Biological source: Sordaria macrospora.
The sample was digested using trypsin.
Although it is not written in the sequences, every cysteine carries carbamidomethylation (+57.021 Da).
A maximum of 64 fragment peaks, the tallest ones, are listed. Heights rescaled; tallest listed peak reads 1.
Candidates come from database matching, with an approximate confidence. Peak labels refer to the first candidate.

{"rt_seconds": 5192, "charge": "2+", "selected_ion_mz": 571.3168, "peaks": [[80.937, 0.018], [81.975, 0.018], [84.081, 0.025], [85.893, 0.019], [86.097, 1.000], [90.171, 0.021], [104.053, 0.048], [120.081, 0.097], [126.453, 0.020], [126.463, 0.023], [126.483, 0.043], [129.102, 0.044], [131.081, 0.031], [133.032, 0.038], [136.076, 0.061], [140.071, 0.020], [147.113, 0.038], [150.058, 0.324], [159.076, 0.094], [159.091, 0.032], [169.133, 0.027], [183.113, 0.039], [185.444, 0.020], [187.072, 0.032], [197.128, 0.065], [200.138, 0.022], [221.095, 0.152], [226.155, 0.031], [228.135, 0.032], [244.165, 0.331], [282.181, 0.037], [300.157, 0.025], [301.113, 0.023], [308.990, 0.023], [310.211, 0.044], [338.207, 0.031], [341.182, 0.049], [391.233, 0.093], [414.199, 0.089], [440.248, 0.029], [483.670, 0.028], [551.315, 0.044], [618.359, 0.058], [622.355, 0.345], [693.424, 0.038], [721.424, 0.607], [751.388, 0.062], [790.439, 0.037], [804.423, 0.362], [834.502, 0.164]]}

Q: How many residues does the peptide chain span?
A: Number of residues: 10.

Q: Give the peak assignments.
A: 147.113 [y(1)+] | 244.165 [y(2)+] | 391.233 [y(3)+] | 618.359 [y(5)+] | 804.423 [y(7)+] | 338.207 [b(3)+] | 129.102 [y(1)-H2O+] | 226.155 [y(2)-H2O+] | 197.128 [a(2)+] | 310.211 [a(3)+] | 159.076 [int GE-CO] | 187.072 [int GE] | 200.138 [int NL-CO] | 228.135 [int NL] | 300.157 [int IGE] | 301.113 [int GEN] | 414.199 [int IGEN] | 84.081 [immonium K-NH3] | 86.097 [immonium L/I] | 120.081 [immonium F]

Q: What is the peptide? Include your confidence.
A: [Gln->pyro-Glu]-QIIGENLFPK (confident, 99%)

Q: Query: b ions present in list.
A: b3.

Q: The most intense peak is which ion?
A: The peak at m/z 86.097 belongs to immonium L/I, i.e. the immonium ion of leucine or isoleucine.

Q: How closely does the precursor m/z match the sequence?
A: The error is +1.0 ppm relative to the theoretical m/z of 571.3162.